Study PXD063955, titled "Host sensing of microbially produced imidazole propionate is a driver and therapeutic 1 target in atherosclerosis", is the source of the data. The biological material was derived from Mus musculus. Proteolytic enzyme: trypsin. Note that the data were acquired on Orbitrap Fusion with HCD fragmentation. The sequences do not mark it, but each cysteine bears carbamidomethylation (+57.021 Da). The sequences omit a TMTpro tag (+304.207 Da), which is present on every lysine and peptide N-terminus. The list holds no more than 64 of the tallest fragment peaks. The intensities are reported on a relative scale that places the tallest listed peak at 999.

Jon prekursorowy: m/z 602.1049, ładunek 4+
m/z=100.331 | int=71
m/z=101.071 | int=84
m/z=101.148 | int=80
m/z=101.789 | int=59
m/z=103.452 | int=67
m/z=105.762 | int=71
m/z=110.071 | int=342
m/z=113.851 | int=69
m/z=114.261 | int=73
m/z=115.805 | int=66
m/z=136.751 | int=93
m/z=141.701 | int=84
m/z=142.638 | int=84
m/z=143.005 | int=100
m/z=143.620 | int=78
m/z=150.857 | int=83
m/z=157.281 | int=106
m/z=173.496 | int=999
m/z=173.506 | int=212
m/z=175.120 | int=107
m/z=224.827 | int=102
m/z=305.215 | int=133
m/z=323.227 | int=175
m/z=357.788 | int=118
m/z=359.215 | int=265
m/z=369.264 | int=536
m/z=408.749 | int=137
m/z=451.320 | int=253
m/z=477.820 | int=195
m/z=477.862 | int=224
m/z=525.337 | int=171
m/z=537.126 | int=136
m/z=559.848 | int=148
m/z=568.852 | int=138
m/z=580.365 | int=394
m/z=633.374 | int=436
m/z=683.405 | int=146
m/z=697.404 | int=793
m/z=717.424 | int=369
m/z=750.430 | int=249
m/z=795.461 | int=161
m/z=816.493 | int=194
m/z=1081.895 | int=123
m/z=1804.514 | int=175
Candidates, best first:
1) KPQSSEQPVVHEK (99%)
Chemical formula: C88[13C]21H180N22[15N]6O31 | Monoisotopic mass: 2404.3896 Da | Mass error: +0.4 ppm | Backbone bonds with an ion: 9 of 12 | Source protein: Calpastatin (Cast, P51125) | Protein's organism: Mus musculus | Measured neutral mass: 2404.390 Da | Residues the ladder does not order: P2-S4, P8-V9
Annotation: 101.071 is immonium Q | 110.071 is immonium H | 305.215 is cleaved tag | 359.215 is y(3)++ | 369.264 is b(1)++ | 408.749 is y(4)++ | 451.320 is y(1)+ | 525.337 is b(4)++ | 559.848 is b(5)-H2O++ | 568.852 is b(5)++ | 580.365 is y(2)+ | 633.374 is b(6)++ | 697.404 is b(7)++ | 717.424 is y(3)+ | 795.461 is b(9)++ | 816.493 is y(4)+